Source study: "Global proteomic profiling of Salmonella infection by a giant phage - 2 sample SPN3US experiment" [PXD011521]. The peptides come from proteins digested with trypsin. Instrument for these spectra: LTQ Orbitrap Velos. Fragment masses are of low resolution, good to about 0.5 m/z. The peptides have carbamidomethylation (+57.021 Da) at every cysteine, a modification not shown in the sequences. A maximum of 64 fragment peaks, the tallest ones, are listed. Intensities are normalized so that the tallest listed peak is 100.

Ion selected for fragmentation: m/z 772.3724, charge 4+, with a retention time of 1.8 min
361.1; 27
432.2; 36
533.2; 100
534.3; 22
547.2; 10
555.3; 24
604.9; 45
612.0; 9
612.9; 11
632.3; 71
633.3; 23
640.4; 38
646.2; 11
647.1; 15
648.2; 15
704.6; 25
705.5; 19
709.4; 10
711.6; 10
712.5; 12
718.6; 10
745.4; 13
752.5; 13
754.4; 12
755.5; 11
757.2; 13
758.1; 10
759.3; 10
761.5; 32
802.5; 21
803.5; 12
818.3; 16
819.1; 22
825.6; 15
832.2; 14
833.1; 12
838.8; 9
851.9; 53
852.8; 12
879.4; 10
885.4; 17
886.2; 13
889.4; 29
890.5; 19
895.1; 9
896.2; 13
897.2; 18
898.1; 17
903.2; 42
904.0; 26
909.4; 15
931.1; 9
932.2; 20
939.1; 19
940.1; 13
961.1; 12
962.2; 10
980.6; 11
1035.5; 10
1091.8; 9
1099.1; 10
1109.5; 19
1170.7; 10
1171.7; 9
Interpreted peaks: no assignments
First choice: not identified
Observed mass: 3085.460 Da